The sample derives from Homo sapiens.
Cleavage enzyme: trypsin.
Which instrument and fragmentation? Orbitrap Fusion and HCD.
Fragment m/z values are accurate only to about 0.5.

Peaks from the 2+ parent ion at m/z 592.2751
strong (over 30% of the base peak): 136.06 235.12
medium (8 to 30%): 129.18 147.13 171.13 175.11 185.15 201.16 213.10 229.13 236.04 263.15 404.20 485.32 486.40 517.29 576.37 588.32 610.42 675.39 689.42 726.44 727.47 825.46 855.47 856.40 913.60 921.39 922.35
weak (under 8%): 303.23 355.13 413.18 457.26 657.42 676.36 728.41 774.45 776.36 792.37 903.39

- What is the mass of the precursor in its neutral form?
  1182.536 Da, found by subtracting 1.00728 from the m/z and multiplying the difference by 2.

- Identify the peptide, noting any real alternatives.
  KAEQMEYER
Estimated probability: 98%

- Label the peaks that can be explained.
  136.06 is Y immonium, 175.11 is y1, 229.13 is b4(2+), 355.13 is y5-H2O(2+), 457.26 is b4, 588.32 is b5, 855.47 is y6, 856.40 is y6 13C

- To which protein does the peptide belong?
  Isoform 2 of ATP-binding cassette sub-family F member 1 (ABCF1, Q8NE71-2), residues 223 to 231.

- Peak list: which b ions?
  b4 and b5.

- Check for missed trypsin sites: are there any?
  The chain stayed uncut after K1, which makes 1.

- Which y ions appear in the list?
  y1 and y6.